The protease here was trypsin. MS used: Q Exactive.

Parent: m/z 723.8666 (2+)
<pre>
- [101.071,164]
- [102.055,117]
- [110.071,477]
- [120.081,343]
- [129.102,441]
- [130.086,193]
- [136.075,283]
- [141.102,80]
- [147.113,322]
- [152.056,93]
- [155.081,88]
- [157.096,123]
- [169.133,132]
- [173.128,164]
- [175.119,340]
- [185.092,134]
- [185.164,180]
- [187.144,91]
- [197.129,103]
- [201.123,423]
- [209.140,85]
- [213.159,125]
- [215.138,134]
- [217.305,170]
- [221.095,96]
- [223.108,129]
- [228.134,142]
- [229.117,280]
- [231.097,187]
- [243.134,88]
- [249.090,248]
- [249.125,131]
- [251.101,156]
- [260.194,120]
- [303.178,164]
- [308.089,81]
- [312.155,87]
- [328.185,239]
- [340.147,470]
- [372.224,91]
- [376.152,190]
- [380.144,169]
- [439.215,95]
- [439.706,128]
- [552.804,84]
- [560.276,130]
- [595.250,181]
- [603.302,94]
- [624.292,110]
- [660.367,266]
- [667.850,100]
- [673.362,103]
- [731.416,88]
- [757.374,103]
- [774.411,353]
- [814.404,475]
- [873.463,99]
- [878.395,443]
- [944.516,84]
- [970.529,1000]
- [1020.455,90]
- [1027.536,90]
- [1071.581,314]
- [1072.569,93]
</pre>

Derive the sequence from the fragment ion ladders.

Converting the precursor at m/z 723.8666 (2+) to neutral mass gives 1445.719 Da.

y fragments, read from the C-terminus, starting with one water and one proton (19.018):
y1 175.119: +156.101 = R
y2 303.178: +128.059 = Q
y4 560.276: +257.098 = a mass that would fit A + W, or C(+57.02) + P, or E + Q
y5 673.362: +113.086 = L/I
y6 774.411: +101.049 = T
y7 873.463: +99.052 = V
y8 970.529: +97.066 = P
y9 1071.581: +101.052 = T
Going from the last y ion to the whole peptide (MH+): 375.14 = a gap that this step does not resolve

b series, N-terminal residue first, counted from a proton (1.007):
b2 229.117: +228.110 = a mass that would fit D + L/I, or E + V, or M + P
b3 376.152: +147.035 = M(+15.99)

Sequence with mass gaps: [228.110 Da]M[+15.9949]TPVTL[257.098 Da]QR. Mass does not tell L from I, so L stands for either.

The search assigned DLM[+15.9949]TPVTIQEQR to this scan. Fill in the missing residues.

228.110 = DL (calculated 228.111)
257.098 = QE (calculated 257.101)
The peptide's calculated mass is 1445.718 Da.

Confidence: 99%
Assignments:
y1 175.119
y2 303.178
y4 560.276
y5 673.362
y6 774.411
y7 873.463
y8 970.529
y9 1071.581
b2 229.117
b3 376.152
y6-NH3 757.374
b3-CH4SO 312.155
a2 201.123
imm. Q 101.071
imm. E 102.055